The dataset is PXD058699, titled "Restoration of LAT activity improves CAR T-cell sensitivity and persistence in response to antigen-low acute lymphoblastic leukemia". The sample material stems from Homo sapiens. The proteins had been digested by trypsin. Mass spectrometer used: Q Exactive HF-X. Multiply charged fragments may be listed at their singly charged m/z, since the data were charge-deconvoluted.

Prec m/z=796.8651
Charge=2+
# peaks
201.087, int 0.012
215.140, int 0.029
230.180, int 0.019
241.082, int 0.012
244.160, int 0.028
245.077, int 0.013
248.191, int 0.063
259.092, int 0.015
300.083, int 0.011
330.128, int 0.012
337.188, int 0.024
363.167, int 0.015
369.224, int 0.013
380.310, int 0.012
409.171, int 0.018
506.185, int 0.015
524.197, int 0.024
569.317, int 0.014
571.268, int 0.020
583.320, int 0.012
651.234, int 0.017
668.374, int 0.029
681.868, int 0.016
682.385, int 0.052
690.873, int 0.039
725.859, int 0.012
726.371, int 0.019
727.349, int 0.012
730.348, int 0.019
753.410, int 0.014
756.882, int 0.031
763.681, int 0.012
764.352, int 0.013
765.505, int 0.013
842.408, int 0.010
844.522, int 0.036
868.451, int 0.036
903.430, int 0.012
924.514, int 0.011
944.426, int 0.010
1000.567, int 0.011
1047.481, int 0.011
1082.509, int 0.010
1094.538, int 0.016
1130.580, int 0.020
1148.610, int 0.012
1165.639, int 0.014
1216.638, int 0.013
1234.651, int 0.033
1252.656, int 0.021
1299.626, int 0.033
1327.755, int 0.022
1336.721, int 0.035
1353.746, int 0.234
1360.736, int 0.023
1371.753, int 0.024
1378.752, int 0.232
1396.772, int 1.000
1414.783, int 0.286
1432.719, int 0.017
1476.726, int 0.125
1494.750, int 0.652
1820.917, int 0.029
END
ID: S[+79.9663]R[+6.0201]S[+79.9663]HDR[+6.0201]LPYQR[+6.0201]
Estimated confidence: fairly confident
Calculated monoisotopic mass: 1591.7156 Da
Explained intensity: 5%
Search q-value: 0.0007
From protein: Dual specificity protein kinase CLK3 (CLK3, P49761)
Position in protein: 49-59
Organism: Homo sapiens
Observed mass: 1591.716 Da
Order taken from the database: S1-R2, S3-D5, P8-R11
Peak identities: {"b2": 330.128, "y4": 569.317, "y9-98^2": 583.320, "b5-98": 651.234, "y5": 682.385, "y6": 844.522, "y9-98": 1165.639, "y10-98": 1327.755}